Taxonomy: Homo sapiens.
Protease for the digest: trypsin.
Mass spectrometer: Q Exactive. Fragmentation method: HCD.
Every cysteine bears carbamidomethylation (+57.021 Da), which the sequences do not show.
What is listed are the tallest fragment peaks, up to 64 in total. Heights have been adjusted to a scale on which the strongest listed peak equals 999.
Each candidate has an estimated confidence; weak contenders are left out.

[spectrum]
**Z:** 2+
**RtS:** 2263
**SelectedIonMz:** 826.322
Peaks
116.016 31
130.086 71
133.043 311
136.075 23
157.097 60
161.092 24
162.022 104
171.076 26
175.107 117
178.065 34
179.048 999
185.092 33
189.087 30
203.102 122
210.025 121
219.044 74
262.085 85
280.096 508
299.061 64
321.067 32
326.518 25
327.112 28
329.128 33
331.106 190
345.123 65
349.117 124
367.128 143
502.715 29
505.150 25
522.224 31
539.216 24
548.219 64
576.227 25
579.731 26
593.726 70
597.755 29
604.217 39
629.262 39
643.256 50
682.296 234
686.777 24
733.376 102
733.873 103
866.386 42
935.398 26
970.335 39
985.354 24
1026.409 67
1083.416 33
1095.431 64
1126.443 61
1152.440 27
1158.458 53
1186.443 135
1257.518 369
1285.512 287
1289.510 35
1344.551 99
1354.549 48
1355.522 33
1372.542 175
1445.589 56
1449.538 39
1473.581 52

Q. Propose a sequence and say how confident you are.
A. TTCYRPSCCVSTC - 99%

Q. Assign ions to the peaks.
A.
133.043: imm. C(cam)
136.075: imm. Y
161.092: int(ST-CO)
171.076: int(ST-H2O)
175.107: a2
179.048: y1
185.092: b2-H2O
189.087: int(ST)
203.102: b2
262.085: y2-H2O
280.096: y2
321.067: int(CC)
345.123: b3-H2O
349.117: y3-H2O
367.128: y3
505.150: int(PSCC)
593.726: b9^2
604.217: int(PSCCV)
643.256: b10^2
682.296: b5
686.777: b11^2
866.386: b7
970.335: y8
1026.409: b8
1126.443: y9
1186.443: b9
1257.518: a10
1285.512: b10
1289.510: y10
1344.551: a11
1355.522: b11-NH3
1372.542: b11
1445.589: a12
1449.538: y11
1473.581: b12

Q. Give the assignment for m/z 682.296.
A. m/z 682.296 represents b5, namely the first 5 residues (TTCYR), charge 1+.

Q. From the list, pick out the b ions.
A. b2, b5, b7, b8, b9, b10, b11 and b12.

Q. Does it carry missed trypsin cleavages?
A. There are none.

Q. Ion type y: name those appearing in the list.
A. y1, y2, y3, y8, y9, y10 and y11.